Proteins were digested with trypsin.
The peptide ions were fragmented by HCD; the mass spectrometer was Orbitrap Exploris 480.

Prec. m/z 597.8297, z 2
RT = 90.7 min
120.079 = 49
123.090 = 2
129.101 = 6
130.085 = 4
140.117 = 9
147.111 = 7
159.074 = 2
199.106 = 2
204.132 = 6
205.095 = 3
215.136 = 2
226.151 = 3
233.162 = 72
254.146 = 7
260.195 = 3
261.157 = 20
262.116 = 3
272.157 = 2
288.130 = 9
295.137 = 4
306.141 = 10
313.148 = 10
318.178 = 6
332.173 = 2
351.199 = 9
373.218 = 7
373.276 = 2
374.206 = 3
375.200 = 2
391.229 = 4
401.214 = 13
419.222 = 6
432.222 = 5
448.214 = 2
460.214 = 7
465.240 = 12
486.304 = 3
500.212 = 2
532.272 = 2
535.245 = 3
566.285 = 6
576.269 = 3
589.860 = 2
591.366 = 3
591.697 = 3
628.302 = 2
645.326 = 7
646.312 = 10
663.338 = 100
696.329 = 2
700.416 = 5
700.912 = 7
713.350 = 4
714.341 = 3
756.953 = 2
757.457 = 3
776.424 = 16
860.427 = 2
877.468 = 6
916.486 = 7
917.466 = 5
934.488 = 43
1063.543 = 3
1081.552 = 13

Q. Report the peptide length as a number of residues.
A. 11 residues in total.

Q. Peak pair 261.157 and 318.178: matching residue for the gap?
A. The spacing of 57.021 matches glycine (G), whose residue mass is 57.021.

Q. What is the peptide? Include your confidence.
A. IFGTLPTNFGK (prob. 99%)

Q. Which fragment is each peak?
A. imm F = 120.08, y1-H2O = 129.10, y1-NH3 = 130.09, y1 = 147.11, internal GT = 159.07, internal PT = 199.11, y2 = 204.13, internal FG = 205.10, internal TL = 215.14, a2 = 233.16, internal GTL-H2O = 254.15, b2 = 261.16, internal NF = 262.12, internal GTL = 272.16, internal FGT-H2O = 288.13, internal PTN-H2O = 295.14, internal FGT = 306.14, internal PTN = 313.15, b3 = 318.18, y6^2 = 332.17, y3 = 351.20, a4 = 391.23, b4-H2O = 401.21, b4 = 419.22, y4-NH3 = 448.21, internal PTNF = 460.21, y4 = 465.24, y10-H2O^2 = 532.27, y5 = 566.29, y6-H2O = 645.33, y6-NH3 = 646.31, y6 = 663.34, y7 = 776.42, y8 = 877.47, y9-H2O = 916.49, y9-NH3 = 917.47, y9 = 934.49, y10-H2O = 1063.54, y10 = 1081.55